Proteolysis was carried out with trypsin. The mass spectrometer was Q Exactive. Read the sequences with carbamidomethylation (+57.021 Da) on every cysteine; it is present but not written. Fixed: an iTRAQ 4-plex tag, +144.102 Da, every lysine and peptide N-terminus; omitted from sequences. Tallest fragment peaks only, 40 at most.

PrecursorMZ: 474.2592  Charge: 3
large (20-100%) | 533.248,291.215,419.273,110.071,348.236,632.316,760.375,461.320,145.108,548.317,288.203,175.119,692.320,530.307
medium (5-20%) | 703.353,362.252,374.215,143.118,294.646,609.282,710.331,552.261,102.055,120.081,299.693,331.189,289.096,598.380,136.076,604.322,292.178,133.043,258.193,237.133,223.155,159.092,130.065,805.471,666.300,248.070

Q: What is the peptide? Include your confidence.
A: WSDVAGLEGAK (confident)

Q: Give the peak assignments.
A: y1 291.22 | y2 362.25 | y3 419.27 | y4 548.32 | b1 331.19 | b3 533.25 | b4 632.32 | b5 703.35 | b6 760.38 | y4-H2O 530.31 | a4 604.32 | imm E 102.06 | imm W 159.09 | cleaved tag 145.11

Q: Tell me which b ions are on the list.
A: b1, b3, b4, b5 and b6.